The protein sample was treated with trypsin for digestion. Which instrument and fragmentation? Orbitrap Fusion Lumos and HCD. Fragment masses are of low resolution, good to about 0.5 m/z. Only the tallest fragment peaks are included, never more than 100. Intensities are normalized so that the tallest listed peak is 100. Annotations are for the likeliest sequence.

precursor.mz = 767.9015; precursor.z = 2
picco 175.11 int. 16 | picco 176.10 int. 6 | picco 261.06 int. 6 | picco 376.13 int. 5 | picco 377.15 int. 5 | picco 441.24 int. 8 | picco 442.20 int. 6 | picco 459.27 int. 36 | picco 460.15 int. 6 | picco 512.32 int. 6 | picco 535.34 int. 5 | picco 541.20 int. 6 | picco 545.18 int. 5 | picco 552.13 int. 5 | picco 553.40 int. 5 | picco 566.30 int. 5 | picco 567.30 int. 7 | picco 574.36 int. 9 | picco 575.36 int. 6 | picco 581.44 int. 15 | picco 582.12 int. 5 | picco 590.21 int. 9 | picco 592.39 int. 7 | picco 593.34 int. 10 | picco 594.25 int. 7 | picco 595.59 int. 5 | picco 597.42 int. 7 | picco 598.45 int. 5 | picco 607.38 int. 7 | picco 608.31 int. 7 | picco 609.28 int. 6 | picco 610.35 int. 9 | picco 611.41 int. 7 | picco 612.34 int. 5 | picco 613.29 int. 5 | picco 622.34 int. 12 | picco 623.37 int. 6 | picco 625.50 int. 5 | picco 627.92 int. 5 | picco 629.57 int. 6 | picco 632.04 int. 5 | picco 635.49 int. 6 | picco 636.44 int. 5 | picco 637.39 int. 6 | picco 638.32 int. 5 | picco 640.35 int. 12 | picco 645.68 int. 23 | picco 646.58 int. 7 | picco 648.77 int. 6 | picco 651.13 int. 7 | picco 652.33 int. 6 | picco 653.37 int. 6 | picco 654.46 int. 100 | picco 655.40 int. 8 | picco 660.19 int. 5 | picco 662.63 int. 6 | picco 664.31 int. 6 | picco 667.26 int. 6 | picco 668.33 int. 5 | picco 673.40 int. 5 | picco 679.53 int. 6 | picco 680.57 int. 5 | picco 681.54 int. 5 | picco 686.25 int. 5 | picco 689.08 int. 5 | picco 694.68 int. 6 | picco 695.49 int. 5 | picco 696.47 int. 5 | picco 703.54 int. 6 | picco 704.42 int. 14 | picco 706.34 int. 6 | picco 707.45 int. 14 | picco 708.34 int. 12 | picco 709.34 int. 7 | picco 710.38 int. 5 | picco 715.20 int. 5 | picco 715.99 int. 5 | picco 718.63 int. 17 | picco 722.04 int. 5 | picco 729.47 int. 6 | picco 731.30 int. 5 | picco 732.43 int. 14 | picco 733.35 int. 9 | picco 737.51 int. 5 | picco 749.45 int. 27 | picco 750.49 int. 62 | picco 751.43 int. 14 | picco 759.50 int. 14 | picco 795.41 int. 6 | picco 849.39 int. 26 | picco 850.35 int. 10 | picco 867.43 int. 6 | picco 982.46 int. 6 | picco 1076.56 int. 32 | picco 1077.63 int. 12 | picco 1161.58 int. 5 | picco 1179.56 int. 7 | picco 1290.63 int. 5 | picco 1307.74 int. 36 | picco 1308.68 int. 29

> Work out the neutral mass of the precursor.
Evaluating 2 × (m/z − 1.00728) gives 1533.788 Da.

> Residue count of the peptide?
13 residues long.

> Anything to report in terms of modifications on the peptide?
The answer is no.

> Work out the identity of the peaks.
261.06 y2; 459.27 y4; 574.36 y5; 867.43 y7; 982.46 y8; 1307.74 y11; 654.46 y11^2; 718.63 y12^2; 553.40 b5; 1076.56 b9; 441.24 y4-18; 849.39 y7-18; 1290.63 y11-17; 535.34 b5-18; 640.35 a6; 460.15 y4 iso1; 850.35 y7-18 iso1; 1077.63 b9 iso1; 1308.68 y11 iso1

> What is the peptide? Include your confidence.
VKPLDDRHDPTNK
ID confidence: almost certain, 99%
Alternatives: none

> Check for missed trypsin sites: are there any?
1 found, after R7.

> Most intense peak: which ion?
The ion at m/z 654.46 is y11^2, corresponding to the last 11 residues (PLDDRHDPTNK), charge 2+.

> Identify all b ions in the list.
b5 and b9.

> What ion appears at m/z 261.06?
The identity of the m/z 261.06 peak is y2: the last 2 residues (NK), charge 1+.